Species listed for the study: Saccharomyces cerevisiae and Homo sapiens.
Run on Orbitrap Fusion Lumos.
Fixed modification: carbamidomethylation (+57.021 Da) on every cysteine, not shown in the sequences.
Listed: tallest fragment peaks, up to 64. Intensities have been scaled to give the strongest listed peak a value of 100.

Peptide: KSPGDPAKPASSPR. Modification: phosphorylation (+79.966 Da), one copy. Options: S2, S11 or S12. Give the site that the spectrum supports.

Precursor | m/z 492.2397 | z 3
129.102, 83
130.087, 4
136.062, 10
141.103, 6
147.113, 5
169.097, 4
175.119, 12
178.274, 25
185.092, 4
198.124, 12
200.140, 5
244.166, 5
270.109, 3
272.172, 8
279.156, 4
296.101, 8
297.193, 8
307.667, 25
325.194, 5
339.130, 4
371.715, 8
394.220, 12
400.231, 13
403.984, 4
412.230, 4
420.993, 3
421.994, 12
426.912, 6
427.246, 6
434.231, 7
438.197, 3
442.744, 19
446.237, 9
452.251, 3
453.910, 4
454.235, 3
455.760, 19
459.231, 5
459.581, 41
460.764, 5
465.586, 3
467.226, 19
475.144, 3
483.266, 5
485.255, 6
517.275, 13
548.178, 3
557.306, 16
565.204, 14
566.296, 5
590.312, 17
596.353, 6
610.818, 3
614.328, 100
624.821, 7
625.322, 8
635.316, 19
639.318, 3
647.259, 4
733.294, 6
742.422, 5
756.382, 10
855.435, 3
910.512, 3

The site is S2: KS[+79.9663]PGDPAKPASSPR. Take y6 2+ at 307.667, y9 2+ at 455.760 and y6 at 614.328: this evidence fits S2 and not S11. Agreement with y6 2+ at 307.667, y9 2+ at 455.760 and y6 at 614.328 is found for S2 but not for S12.

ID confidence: 99%
What each peak is:
175.119	y1
272.172	y2
446.237	y4
517.275	y5
614.328	y6
307.667	y6 2+
742.422	y7
371.715	y7 2+
910.512	y9
455.760	y9 2+
590.312	y12 2+
296.101	b2
565.204	b5
733.294	b7
624.821	y13-H3PO4 2+
198.124	b2-H3PO4
467.226	b5-H3PO4
548.178	b5-NH3
635.316	b7-H3PO4
459.581	p-H3PO4 3+
141.103	int PA-CO
169.097	int PA
185.092	int SP
200.140	int AK
270.109	int PGD
297.193	int PAK
438.197	int PGDPA
566.296	int PGDPAK
625.322	y13-H3PO4 2+ isotope